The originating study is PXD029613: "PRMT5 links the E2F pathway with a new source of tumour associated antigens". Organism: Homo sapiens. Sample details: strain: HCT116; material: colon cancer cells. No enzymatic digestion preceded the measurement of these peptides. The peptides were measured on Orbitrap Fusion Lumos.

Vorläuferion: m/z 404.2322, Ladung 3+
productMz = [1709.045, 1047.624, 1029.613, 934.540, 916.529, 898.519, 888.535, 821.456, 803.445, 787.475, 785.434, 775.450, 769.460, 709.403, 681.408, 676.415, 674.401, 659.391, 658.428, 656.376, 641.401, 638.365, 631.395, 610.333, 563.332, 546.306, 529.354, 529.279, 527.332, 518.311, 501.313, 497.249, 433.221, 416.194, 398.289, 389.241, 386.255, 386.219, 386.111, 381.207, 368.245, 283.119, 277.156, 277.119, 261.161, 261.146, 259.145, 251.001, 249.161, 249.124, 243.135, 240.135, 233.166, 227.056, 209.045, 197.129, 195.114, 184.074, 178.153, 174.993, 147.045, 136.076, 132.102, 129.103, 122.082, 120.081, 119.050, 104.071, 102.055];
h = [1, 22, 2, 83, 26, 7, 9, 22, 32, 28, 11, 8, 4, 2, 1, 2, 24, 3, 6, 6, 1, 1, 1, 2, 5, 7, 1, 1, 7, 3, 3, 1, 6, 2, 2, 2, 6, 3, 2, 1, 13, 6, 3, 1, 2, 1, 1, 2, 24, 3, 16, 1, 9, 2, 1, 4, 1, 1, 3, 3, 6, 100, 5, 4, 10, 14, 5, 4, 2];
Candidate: YLFERIKEL (high)
Modified residues: none
Molecular formula: C58H91N13O15
Error: -0.8 ppm
Bond coverage: 7 of 8
Neutral mass: 1209.675 Da
Labelled peaks: 132.10 [y1], 261.15 [y2], 389.24 [y3], 658.43 [y5], 787.48 [y6], 934.54 [y7], 1047.62 [y8], 277.16 [b2], 243.14 [y2-H2O], 641.40 [y5-NH3], 769.46 [y6-H2O], 916.53 [y7-H2O], 1029.61 [y8-H2O], 259.15 [b2-H2O], 249.16 [a2], 233.17 [internal LF-CO], 249.12 [internal FE-CO], 261.16 [internal LF], 277.12 [internal FE], 398.29 [internal RIK], 433.22 [internal FER], 527.33 [internal ERIK], 546.31 [internal LFER], 102.06 [imm E], 120.08 [imm F], 136.08 [imm Y]